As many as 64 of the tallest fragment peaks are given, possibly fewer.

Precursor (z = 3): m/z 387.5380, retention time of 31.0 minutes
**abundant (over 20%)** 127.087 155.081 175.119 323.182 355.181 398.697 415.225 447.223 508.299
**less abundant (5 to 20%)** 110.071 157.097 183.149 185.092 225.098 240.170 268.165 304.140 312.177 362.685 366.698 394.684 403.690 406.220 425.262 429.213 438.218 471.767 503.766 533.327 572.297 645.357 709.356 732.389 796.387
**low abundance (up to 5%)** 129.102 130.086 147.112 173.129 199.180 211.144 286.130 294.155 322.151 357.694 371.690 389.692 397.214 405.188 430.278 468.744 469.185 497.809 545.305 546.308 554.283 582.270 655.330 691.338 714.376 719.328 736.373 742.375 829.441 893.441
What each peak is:
y1 +R	175.12
y2 +H	312.18
y3 +I	425.26
y4 +M[+15.9949]	572.30
y5 +H	709.36
y5^2+	355.18
y6 +S	796.39
y6^2+	398.70
y7 +P	893.44
y7^2+	447.22
y8^2+ +I	503.77
b2 +GP	155.08
b3 +I	268.17
y4-CH4SO	508.30
y4-H2O	554.28
y5-CH4SO	645.36
y5-CH4SO^2+	323.18
y6-CH4SO	732.39
y6-CH4SO^2+	366.70
y6-H2O^2+	389.69
y7-CH4SO	829.44
y7-CH4SO^2+	415.23
y7-H2O^2+	438.22
y8-CH4SO^2+	471.77
a2	127.09
a3	240.17
internal PS-CO	157.10
internal PI-CO	183.15
internal PS	185.09
internal PI	211.14
internal SH	225.10
internal PSH-H2O	304.14
internal PSH	322.15
internal PSHM[+15.9949]	469.19
internal PSHM[+15.9949]I	582.27
internal PSHM[+15.9949]IH	719.33
imm H	110.07
Ranked matches: {"GPIPSHM[+15.9949]IHR": "99%"}
Modifications: oxidation on M7
Formula: C50H81N17O13S
Calculated mass: 1159.5920 Da
Precursor mass error: +0.1 ppm
Share of listed intensity explained: 87%
Bond coverage: 8 of 9
Observed mass: 1159.592 Da
Order not shown by the fragments: G1-P2

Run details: The sample is from Homo sapiens. The method of fragmentation was HCD.